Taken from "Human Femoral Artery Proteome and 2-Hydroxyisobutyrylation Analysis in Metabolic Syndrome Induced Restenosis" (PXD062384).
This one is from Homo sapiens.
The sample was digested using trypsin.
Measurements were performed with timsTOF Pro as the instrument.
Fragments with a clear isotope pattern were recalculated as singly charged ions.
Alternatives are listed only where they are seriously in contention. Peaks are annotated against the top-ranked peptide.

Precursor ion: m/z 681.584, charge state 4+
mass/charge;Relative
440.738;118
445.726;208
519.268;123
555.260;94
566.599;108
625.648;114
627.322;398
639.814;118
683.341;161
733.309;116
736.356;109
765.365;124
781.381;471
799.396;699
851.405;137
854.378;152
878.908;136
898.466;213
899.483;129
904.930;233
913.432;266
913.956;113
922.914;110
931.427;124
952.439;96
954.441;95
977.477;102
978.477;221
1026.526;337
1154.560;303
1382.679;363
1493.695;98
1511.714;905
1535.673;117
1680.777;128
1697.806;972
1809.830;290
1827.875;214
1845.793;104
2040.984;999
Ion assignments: {"1154.560": "y(9)", "627.322": "y(10)++ +V", "1382.679": "y(11) +E", "1511.714": "y(12) +E", "1697.806": "y(13) +W", "566.599": "y(13)+++", "913.432": "y(14)++ +Q", "799.396": "b(7)", "898.466": "b(8) +V", "1026.526": "b(9) +Q", "1493.695": "y(12)-H2O", "1680.777": "y(13)-NH3", "904.930": "y(14)-NH3++", "781.381": "b(7)-H2O"}
Best candidate: EIRPN(deam)STVQWEEVC(cam)RPWVSGHR (confidence 80%); none of these (confidence 20%)
Neutral mass: 2722.307 Da